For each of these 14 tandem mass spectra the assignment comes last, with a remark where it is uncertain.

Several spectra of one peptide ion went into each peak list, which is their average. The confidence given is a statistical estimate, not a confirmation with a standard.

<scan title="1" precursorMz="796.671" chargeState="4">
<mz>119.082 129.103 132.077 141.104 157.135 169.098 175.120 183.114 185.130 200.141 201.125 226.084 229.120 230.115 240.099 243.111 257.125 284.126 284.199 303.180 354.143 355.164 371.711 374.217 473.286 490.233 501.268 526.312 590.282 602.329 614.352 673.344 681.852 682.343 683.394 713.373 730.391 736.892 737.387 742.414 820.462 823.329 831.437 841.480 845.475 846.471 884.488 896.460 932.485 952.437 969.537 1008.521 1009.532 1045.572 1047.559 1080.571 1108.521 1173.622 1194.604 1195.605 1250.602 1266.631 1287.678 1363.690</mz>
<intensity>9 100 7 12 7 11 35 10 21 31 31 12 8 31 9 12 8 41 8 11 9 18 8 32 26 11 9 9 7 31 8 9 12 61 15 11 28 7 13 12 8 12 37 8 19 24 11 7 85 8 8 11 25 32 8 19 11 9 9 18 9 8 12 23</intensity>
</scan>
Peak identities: y8 (932.485), y7 (831.437), y1 (175.120), y3 (374.217), y9 (1045.572), y5 (602.329), b2 (200.141), y6 (730.391), y4 (473.286), b7 (742.414), y2 (303.180), b16(2+) (884.488), b2-NH3 (183.114), b5 (501.268), y10 (1173.622), b15(2+) (820.462), b8 (841.480), b6 (614.352), b9 (969.537), b7(2+) (371.711)
Leading candidate: AKTAELQVQKLAETQQQN[Deamidated]QLTTQEVAQR - 0.98
Modifications: deamidation on N18; Theoretical neutral mass: 3182.6531 Da; Bonds covered: 18 of 27; Order taken from the database: A1-K2, T3-E5, K10-Q15, Q17-N18

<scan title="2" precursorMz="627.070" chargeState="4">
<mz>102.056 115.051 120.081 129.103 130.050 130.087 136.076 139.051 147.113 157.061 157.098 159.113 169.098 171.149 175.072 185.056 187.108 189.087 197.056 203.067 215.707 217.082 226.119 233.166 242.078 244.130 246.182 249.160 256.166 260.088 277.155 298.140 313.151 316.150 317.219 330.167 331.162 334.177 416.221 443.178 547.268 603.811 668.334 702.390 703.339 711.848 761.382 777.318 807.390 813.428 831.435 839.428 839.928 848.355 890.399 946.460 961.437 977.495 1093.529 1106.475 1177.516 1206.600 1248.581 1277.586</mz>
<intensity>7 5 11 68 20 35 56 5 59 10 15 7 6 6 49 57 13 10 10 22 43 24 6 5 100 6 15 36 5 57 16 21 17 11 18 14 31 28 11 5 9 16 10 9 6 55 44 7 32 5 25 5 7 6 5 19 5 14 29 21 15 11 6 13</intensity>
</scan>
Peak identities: int. DSG-H2O (242.078), y1-H2O (129.103), y1 (147.113), int. DSG (260.088), y12(2+) (711.848), y13(2+) (761.382), y1-NH3 (130.087), y9 (1093.529), y7 (831.435), int. VSE-H2O (298.140), y8 (946.460), y3 (317.219), y10(2+) (603.811), y2 (246.182), int. SEL (330.167), immonium F (120.081), y7(2+) (416.221), int. VSE (316.150), y11(2+) (668.334), y9(2+) (547.268), y6 (702.390), immonium E (102.056), y3(2+) (159.113), y15(2+) isotope (839.928), int. SGV (244.130), y12-NH3(2+) (703.339), int. SGV-H2O (226.119), y15(2+) (839.428), y7-H2O (813.428), int. GVV (256.166)
Leading candidate: ALGLDRDSGVVSELFDERNDAVK - 0.99
Modifications: none; Theoretical neutral mass: 2504.2507 Da; Bonds covered: 12 of 22; Source protein: Phosphoenolpyruvate synthase (ppsA, P23538); Protein positions: 709-731; Taxon: Escherichia coli; Order taken from the database: A1-S8, G9-V10, R18-D20

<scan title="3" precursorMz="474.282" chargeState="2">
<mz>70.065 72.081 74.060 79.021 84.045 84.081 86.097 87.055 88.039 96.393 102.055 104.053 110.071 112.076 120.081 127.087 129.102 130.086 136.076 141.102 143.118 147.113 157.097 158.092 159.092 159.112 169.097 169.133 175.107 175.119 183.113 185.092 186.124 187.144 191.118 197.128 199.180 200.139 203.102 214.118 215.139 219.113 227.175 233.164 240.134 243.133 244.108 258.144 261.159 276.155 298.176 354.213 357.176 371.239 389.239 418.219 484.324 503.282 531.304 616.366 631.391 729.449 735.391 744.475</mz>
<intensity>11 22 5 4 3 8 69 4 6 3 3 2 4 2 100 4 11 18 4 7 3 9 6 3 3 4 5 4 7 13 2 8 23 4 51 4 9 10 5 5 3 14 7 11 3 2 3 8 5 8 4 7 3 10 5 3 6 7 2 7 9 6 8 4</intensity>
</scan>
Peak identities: immonium F (120.081), immonium L/I (86.097), a2 (191.118), y1-NH3 (130.086), b2 (219.113), int. FL-CO (233.164), y1-H2O (129.102), int. LI-CO (199.180), y1 (147.113), immonium K-NH3 (84.081), y2-H2O (258.144), y2 (276.155), y4 (503.282), y5 (616.366), int. LI (227.175), y6 (729.449), int. FL (261.159), y3 (389.239), immonium N (87.055), int. IE-CO (215.139), immonium E-H2O (84.045), int. NIE (357.176), immonium E (102.055), int. IE (243.133)
Leading candidate: AFLINIEK - 0.99
Modifications: none; Theoretical neutral mass: 946.5488 Da; Bonds covered: 6 of 7; Order taken from the database: A1-F2

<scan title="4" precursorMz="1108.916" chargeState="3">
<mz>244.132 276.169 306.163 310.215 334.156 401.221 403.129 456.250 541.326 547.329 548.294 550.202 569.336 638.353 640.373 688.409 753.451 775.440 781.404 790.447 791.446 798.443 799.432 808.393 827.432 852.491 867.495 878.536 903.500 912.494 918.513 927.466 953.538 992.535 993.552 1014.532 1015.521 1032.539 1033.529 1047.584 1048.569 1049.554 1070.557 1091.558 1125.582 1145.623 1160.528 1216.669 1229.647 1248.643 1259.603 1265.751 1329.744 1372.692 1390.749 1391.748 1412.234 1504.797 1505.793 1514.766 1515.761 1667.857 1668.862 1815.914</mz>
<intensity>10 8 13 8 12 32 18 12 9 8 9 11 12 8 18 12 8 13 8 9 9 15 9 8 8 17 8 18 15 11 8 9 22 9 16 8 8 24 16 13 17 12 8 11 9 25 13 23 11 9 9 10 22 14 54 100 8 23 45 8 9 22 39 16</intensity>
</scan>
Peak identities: b16 isotope (1668.862), y10 (1145.623), y9 (1032.539), y11 (1216.669), y12 (1329.744), b16 (1667.857), b7 (640.373), y9 isotope (1033.529), y8 (903.500), y7 (775.440), b6 (569.336), y6 (688.409), b5 (456.250), y22(2+) (1229.647), y9-H2O (1014.532), y2 (276.169), b8 (753.451), b9 (867.495), y9-NH3 (1015.521)
Leading candidate: AEIAAIALNPQTPDFN[Deamidated]NTILALEQSGELLTR - 0.45 or AEIAAIALNPQTPDFNN[Deamidated]TILALEQSGELLTR - 0.40

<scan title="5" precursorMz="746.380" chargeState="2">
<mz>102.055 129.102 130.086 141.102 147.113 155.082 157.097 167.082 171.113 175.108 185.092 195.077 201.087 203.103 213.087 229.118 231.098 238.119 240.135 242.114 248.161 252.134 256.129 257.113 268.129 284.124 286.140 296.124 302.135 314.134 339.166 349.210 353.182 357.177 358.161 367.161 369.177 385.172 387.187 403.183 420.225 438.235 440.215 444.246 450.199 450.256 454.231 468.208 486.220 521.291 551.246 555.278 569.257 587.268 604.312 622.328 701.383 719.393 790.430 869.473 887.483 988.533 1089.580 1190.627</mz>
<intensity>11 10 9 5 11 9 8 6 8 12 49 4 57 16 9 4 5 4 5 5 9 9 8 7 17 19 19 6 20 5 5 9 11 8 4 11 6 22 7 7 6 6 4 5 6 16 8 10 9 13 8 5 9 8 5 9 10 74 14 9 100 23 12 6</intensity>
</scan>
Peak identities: y9 (887.483), y7 (719.393), b2 (201.087), int. TT-H2O (185.092), y10 (988.533), b4-H2O (385.172), b3 (302.135), b3-H2O (284.124), y4 (450.256), int. TT (203.103), y8 (790.430), y5 (521.291), y11 (1089.580), int. TT-CO (175.108), y1 (147.113), immonium E (102.055), y7-H2O (701.383), y1-H2O (129.102), y1-NH3 (130.086), y2 (248.161), y3 (349.210), int. ET-H2O (213.087), b5-H2O (486.220), y9-H2O (869.473), b6-H2O (587.268), b4 (403.183), int. PAPTA (438.235), y12 (1190.627), int. ET (231.098), y9(2+) (444.246)
Leading candidate: AETTTTPAPTATTTK - 0.99
Modifications: none; Theoretical neutral mass: 1490.7464 Da; Bonds covered: 12 of 14; Source protein: Acid shock protein (asr, P36560); Protein positions: 22-36; Taxon: Escherichia coli; Order taken from the database: A1-E2, P9-T10

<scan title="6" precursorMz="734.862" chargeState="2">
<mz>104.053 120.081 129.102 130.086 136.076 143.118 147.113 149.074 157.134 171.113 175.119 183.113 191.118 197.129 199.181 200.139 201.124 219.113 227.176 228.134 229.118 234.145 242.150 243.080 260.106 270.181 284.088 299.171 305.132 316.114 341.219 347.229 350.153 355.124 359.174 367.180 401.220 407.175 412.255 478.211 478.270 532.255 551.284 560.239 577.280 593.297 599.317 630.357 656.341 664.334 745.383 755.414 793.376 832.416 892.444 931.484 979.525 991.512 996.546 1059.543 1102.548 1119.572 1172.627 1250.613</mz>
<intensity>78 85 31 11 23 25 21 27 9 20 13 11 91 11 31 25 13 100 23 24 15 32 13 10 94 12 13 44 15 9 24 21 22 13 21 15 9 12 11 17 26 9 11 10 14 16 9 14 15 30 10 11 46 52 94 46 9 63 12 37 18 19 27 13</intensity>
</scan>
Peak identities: b2 (219.113), int. MQ (260.106), y8 (892.444), a2 (191.118), immonium F (120.081), immonium M (104.053), y9 (991.512), y7 (793.376), y2 (234.145), y1-H2O (129.102), y6 (664.334), y4 (478.270), int. QV-CO (200.139), int. QV (228.134), b3 (350.153), y1 (147.113), int. MQV (359.174), y3 (347.229), y10 (1119.572), y10-NH3 (1102.548), b4 (478.211), y5 (593.297), int. VE (229.118), b5 (577.280), y11 (1250.613), int. LS (201.124), int. FMQ (407.175), int. LS-H2O (183.113), y1-NH3 (130.086), y10-H2O(2+) (551.284), int. EAD (316.114)
Leading candidate: AFMQVVEADMLSK - 0.99
Modifications: none; Theoretical neutral mass: 1467.7102 Da; Bonds covered: 11 of 12; Order taken from the database: A1-F2

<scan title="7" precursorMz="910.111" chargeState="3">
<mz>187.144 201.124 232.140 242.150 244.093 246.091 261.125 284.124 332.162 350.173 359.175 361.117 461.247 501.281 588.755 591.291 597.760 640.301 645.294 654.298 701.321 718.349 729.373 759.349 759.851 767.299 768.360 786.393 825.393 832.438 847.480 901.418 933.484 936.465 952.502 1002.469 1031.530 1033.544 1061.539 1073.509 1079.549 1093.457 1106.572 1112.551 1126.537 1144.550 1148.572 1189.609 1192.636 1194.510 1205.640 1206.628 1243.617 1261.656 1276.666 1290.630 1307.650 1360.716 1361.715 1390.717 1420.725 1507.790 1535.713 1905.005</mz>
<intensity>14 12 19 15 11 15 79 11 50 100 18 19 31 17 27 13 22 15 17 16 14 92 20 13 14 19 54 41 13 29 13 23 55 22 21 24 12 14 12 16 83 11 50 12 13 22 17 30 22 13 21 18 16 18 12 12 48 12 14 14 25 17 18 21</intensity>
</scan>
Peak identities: y6 (718.349), y9 (1079.549), y11 (1307.650), y4 (461.247), y10 (1192.636), y2 (232.140), y6-NH3 (701.321), b15-H2O(2+) (759.851), b16(2+) (825.393), y11-NH3 (1290.630), y9-H2O (1061.539), b3 (244.093)
Leading candidate: AGDGSN[Deamidated]QHPTQTLLDLFTIQETQGR - 0.85
Modifications: deamidation on N6; Theoretical neutral mass: 2727.3100 Da; Bonds covered: 7 of 24; Source protein: Aspartate carbamoyltransferase catalytic subunit (pyrB, P0A786); Protein positions: 128-152; Taxon: Escherichia coli; Order taken from the database: A1-D3, G4-L14, F17-I19, Q20-E21, T22-Q23, G24-R25

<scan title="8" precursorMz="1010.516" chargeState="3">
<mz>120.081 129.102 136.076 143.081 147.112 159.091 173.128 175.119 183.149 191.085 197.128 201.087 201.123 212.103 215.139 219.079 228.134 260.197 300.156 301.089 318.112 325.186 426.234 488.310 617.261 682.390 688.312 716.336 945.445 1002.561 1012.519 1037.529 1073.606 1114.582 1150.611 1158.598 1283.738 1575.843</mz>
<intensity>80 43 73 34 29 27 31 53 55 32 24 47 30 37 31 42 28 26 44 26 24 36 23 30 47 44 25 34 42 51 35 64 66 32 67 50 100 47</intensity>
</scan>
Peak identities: y12 (1283.738), immonium Y (136.076), y10 (1073.606), y9 (1002.561), b2 (201.087), b6 (617.261), b3 (300.156), y1-H2O (129.102), int. VAPG (325.186), b7 (716.336), y4 (488.310), y1 (147.112), int. LGG (228.134), y2 (260.197), int. MDA (318.112)
Leading candidate: AEVMDAVAPGALGGTYAGN[Deamidated]PIAC[Carbamidomethyl]VAALEVLK - 0.90
Modifications: deamidation on N19 and carbamidomethylation on C23; Theoretical neutral mass: 3028.5249 Da; Bonds covered: 10 of 30; Order taken from the database: A1-E2, M4-A6, A8-N19, P20-I21, C23-L27, E28-V29

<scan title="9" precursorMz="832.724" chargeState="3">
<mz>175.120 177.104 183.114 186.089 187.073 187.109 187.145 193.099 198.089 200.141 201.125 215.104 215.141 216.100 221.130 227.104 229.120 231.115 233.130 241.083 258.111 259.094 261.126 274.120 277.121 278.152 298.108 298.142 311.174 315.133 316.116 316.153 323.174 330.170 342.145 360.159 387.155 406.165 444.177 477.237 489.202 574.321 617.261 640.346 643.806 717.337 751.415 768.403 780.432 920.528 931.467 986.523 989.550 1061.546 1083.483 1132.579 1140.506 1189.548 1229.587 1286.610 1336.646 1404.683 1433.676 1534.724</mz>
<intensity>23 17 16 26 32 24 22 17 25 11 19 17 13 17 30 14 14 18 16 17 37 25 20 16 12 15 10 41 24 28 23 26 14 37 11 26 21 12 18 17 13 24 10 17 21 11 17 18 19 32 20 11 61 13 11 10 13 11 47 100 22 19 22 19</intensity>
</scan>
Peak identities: y11 (1286.610), int. DVT-H2O (298.142), b3 (258.111), int. TID (330.170), int. AEN (315.133), int. DVT (316.153), y2-NH3 (187.109), int. GEE (316.116), y12 (1433.676), y11(2+) (643.806), b4 (387.155), y8 (931.467), y13 (1534.724), y7 (768.403), int. FTID (477.237), int. EEF (406.165), y12(2+) (717.337), y10 (1189.548), b6-H2O (617.261), int. GEE-H2O (298.108)
Leading candidate: AGEEFTIDVTFPEEYHAENLKG - 0.90
Modifications: none; Theoretical neutral mass: 2495.1492 Da; Bonds covered: 8 of 21; Source protein: Trigger factor (tig, P0A850); Protein positions: 207-228; Taxon: Escherichia coli; Order taken from the database: A1-E3, F5-V9, H16-G22

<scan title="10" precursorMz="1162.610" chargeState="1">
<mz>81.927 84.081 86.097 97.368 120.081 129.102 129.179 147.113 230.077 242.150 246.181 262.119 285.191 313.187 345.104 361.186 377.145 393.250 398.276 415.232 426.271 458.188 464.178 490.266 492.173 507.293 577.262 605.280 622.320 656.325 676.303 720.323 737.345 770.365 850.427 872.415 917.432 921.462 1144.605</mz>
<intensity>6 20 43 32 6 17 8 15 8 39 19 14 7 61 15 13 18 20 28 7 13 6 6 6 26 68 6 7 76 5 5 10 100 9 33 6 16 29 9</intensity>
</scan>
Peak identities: y6 (737.345), y5 (622.320), y4 (507.293), b4 (313.187), immonium L/I (86.097), b3 (242.150), y7 (850.427), y8 (921.462), a5 (398.276), int. N[Deamidated]DNF (492.173), y3 (393.250), immonium K-NH3 (84.081), y2 (246.181), int. DNF (377.145), y1-H2O (129.102), b9 (917.432), y1 (147.113), int. N[Deamidated]DN (345.104), int. NF (262.119), int. NFV (361.186), b5 (426.271), y6-NH3 (720.323), precursor-H2O (1144.605), b8 (770.365), int. DN (230.077), a4 (285.191), int. LN[Deamidated]DN (458.188), immonium F (120.081), b7 (656.325)
Leading candidate: AGIALN[Deamidated]DNFVK - 0.99
Modifications: deamidation on N6; Theoretical neutral mass: 1161.6030 Da; Bonds covered: 8 of 10; Source protein: Glyceraldehyde-3-phosphate dehydrogenase A (gapA, P0A9B2); Protein positions: 297-307; Taxon: Escherichia coli; Order taken from the database: A1-I3

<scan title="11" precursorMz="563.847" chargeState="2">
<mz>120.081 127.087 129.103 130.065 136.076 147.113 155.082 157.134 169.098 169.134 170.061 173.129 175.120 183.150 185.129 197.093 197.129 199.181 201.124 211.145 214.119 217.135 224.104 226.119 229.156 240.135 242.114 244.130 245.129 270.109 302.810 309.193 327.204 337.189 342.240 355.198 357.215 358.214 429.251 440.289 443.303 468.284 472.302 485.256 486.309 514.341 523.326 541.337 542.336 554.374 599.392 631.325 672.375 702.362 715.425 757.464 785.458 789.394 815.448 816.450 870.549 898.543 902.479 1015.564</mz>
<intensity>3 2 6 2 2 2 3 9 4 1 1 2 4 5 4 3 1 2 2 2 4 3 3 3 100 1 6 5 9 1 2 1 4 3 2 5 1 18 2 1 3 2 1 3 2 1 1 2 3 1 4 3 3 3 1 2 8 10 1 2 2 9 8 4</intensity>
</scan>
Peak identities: y2 (229.156), int. PFL (358.214), int. PF (245.129), b8 (898.543), a2 (157.134), b7 (785.458), int. DK (244.130), b2 (185.129), immonium F (120.081), b6 (672.375), int. PF-CO (217.135), y2-H2O (211.145), a8 (870.549), y3 (342.240), int. KPFL (486.309), a7 (757.464), int. IDK (357.215)
Leading candidate: AIDKPFLLPI - 0.90
Modifications: none; Theoretical neutral mass: 1125.6798 Da; Bonds covered: 4 of 9; Order taken from the database: A1-I2, D3-F6, P9-I10

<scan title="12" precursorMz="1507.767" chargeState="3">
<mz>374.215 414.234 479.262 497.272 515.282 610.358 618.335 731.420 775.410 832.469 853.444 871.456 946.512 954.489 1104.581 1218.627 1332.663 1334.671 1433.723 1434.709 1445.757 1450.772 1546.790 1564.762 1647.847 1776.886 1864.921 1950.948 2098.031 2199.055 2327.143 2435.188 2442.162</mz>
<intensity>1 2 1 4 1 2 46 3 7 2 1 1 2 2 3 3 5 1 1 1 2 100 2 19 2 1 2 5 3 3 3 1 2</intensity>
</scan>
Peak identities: y5 (618.335), y12 (1332.663), y10 (1104.581), y6 (731.420), y11 (1218.627), y15 (1647.847), y14 (1546.790), y8 (946.512), y13 (1445.757), y7 (832.469), y3 (374.215), y23-H2O (2435.188), y9-H2O(2+) (515.282)
Leading candidate: AGSATN[Deamidated]VGVQILDRTGAELTLDGATFSVQTTLNNGTNTIPFQAR - 0.85
Modifications: deamidation on N6; Theoretical neutral mass: 4520.2783 Da; Bonds covered: 11 of 43; Order taken from the database: A1-Q29, G35-T36, P40-F41, Q42-R44

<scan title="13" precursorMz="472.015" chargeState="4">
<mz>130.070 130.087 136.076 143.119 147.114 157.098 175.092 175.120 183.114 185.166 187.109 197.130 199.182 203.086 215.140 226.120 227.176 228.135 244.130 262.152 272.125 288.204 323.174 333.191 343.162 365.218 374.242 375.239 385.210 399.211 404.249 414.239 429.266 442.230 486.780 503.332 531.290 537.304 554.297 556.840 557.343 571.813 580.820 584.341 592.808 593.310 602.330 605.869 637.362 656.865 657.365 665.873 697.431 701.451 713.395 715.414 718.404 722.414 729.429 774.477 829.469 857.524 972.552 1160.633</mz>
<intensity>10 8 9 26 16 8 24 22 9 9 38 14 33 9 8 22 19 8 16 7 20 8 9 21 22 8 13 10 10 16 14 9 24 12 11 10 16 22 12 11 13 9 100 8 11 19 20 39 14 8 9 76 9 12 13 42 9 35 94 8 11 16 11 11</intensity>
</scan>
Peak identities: y10(2+) (580.820), y6 (729.429), y12(2+) (665.873), y13(2+) (722.414), y7(2+) (429.266), b4 (343.162), y9(2+) (537.304), y1 (175.120), int. GVD (272.125), y7 (857.524), int. DK (244.130), y11(2+) (637.362), b5 (442.230), y10 (1160.633), y8 (972.552), y15(2+) (829.469), y8(2+) (486.780), int. DVLG (385.210), y4 (503.332), y3 (375.239), y10-H2O(2+) (571.813), y12-NH3(2+) (657.365), a5 (414.239), b3 (228.135), int. GV (157.098), y12-H2O(2+) (656.865), y6(2+) (365.218), y2 (262.152)
Leading candidate: AGVDVLGISTDKPEKLSR - 0.99
Modifications: none; Theoretical neutral mass: 1884.0316 Da; Bonds covered: 14 of 17; Source protein: Peroxiredoxin Bcp (bcp, P0AE52); Protein positions: 63-80; Taxon: Escherichia coli; Order taken from the database: A1-V3, P13-E14

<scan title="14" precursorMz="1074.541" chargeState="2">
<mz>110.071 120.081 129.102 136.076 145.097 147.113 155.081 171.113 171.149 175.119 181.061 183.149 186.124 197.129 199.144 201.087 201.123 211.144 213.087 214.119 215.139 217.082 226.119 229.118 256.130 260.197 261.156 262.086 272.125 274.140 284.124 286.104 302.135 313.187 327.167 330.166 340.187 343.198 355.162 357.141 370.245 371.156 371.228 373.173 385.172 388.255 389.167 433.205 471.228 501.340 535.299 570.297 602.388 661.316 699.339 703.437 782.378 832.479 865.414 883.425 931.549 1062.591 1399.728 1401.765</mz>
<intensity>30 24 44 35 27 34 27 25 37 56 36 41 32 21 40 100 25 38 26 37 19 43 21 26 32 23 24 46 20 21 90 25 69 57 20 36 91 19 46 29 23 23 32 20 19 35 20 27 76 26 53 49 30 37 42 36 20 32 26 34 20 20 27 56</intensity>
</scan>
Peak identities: b2 (201.087), int. PLE (340.187), b3-H2O (284.124), int. PLEM (471.228), b3 (302.135), y12 (1401.765), int. PLEMV (570.297), b4-H2O (355.162), y1-H2O (129.102), int. PLEMVE (699.339), y6 (703.437), int. VET (330.166), y3 (388.255), y1 (147.113), y7 (832.479), int. SAP (256.130), y3-NH3 (371.228), y5 (602.388), y4 (501.340), y3-H2O (370.245), y2 (260.197), int. DSAP (371.156), a3 (274.140), y9 (1062.591), b4 (373.173), int. TATD (389.167), y8 (931.549), int. TIQ (343.198)
Leading candidate: AETATDSAPLEMVETTIQLK - 0.99
Modifications: none; Theoretical neutral mass: 2147.0668 Da; Bonds covered: 13 of 19; Source protein: Cation efflux system protein CusA (cusA, P38054); Protein positions: 612-631; Taxon: Escherichia coli; Order taken from the database: A1-E2, T5-A8, P9-E11

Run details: Sampled organism(s): Escherichia coli. Fragmentation: HCD.